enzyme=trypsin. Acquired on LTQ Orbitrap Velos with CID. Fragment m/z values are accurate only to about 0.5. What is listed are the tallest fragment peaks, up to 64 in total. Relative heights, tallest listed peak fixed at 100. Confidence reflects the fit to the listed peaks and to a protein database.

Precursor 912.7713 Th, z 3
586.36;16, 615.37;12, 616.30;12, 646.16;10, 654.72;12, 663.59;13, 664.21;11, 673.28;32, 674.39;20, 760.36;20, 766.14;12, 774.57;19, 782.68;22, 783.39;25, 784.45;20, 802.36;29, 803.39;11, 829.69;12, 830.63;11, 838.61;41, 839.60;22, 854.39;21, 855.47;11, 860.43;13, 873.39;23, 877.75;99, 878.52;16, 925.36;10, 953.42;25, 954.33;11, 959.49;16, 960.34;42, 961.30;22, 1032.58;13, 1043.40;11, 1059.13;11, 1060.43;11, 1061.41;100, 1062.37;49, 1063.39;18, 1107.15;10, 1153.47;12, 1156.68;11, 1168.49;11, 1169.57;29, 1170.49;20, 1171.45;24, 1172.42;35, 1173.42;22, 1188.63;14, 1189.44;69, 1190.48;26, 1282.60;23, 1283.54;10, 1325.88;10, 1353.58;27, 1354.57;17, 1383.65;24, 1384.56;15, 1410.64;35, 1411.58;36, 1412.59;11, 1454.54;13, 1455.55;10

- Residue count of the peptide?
  Length: 25 residues.

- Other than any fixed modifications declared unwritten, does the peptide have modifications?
  Yes. Mods: a heavy SILAC label on R3 and a heavy SILAC label on R25.

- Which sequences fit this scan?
  NNR[Label:13C(6)15N(4)]QPYAVSELAGHQTSAESWGTGR[Label:13C(6)15N(4)]
Match probability: 99%
Could also be: nothing close

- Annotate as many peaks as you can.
  673.28 (y6) | 802.36 (y7) | 873.39 (y8) | 960.34 (y9) | 1061.41 (y10) | 1189.44 (y11) | 1383.65 (y13) | 1454.54 (y14) | 1059.13 (y20 2+) | 783.39 (b6) | 854.39 (b7) | 953.42 (b8) | 1282.60 (b11) | 1353.58 (b12) | 1410.64 (b13) | 774.57 (b14 2+) | 838.61 (b15 2+) | 1032.58 (b19 2+) | 1043.40 (y10-H2O) | 1188.63 (b22-H2O 2+) | 1171.45 (y11-H2O or y22 2+) | 803.39 (y7 isotope) | 855.47 (b7 isotope) | 954.33 (b8 isotope) | 961.30 (y9 isotope) | 1062.37 (y10 isotope) | 1190.48 (y11 isotope) | 1283.54 (b11 isotope) | 1354.57 (b12 isotope) | 1384.56 (y13 isotope) | 1411.58 (b13 isotope) | 1455.55 (y14 isotope)